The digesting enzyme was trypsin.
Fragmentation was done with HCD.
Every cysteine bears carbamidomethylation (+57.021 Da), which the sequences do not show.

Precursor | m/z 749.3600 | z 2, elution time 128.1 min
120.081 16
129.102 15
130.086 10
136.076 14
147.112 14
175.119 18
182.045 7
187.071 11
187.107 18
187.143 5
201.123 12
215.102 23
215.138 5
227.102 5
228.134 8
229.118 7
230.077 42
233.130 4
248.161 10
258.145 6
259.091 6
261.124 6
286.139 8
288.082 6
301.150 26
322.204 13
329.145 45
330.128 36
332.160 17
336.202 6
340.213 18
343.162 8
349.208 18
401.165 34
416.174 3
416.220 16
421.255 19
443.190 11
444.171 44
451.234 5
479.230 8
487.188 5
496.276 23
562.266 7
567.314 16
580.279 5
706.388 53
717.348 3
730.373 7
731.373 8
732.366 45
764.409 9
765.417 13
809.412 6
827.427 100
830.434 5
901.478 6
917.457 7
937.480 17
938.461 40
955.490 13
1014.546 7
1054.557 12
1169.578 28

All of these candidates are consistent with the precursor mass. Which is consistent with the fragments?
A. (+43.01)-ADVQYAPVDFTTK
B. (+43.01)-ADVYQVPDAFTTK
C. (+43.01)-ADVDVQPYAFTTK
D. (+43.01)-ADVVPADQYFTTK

Candidate C, (+43.01)-ADVDVQPYAFTTK.

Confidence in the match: 99%
Interpreted peaks:
m/z 827.427: y7
m/z 329.145: b3
m/z 444.171: b4
m/z 230.077: b2
m/z 938.461: y8-NH3
m/z 330.128: internal DVD
m/z 1169.578: y10
m/z 301.150: a3
m/z 215.102: internal DV
m/z 496.276: y4
m/z 187.107: internal DV-CO
m/z 349.208: y3
m/z 937.480: y8-H2O
m/z 332.160: internal PYA
m/z 120.081: immonium F
m/z 567.314: y5
m/z 129.102: y1-H2O
m/z 147.112: y1
m/z 136.076: immonium Y
m/z 955.490: y8
m/z 1054.557: y9
m/z 248.161: y2
m/z 130.086: y1-NH3
m/z 479.230: internal PYAF
m/z 228.134: internal VQ
m/z 343.162: internal DVQ
m/z 730.373: y6
m/z 809.412: y7-H2O
m/z 261.124: internal PY
m/z 580.279: internal PYAFT
m/z 233.130: internal PY-CO
m/z 416.174: a4